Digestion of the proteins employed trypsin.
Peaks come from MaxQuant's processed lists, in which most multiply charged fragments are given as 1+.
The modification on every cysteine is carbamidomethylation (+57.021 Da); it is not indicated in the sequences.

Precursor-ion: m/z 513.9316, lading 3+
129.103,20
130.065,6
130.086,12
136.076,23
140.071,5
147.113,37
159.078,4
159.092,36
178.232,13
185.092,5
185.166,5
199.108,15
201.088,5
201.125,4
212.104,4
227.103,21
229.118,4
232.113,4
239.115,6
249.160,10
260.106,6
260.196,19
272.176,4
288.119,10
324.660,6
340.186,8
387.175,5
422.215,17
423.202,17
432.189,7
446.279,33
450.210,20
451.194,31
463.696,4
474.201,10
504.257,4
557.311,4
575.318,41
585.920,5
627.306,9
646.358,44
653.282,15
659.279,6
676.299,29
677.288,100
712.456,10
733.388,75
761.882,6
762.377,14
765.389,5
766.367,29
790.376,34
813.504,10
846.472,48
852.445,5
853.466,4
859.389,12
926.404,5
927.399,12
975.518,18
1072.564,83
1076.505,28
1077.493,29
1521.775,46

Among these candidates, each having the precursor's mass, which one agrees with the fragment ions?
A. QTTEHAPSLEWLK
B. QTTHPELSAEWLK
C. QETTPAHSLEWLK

B
Matched b and y ions: 4 for A, 9 for B and 4 for C.

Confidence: 99%
Annotation: y1-H2O (129.103) | y1-NH3 (130.086) | y1 (147.113) | int SA (159.078) | imm W (159.092) | int PE-CO (199.108) | int AE (201.088) | int LS (201.125) | b2-H2O (212.104) | int PE (227.103) | int TH (239.115) | y2 (260.196) | int SAE (288.119) | int PEL (340.186) | y3 (446.279) | b4-H2O (450.210) | b4-NH3 (451.194) | int SAEW (474.201) | y4-H2O (557.311) | y4 (575.318) | y5 (646.358) | b6-H2O (676.299) | b6-NH3 (677.288) | y6 (733.388) | b7-NH3 (790.376) | y7 (846.472) | y8 (975.518) | y9 (1072.564) | b10-H2O (1076.505) | b10-NH3 (1077.493)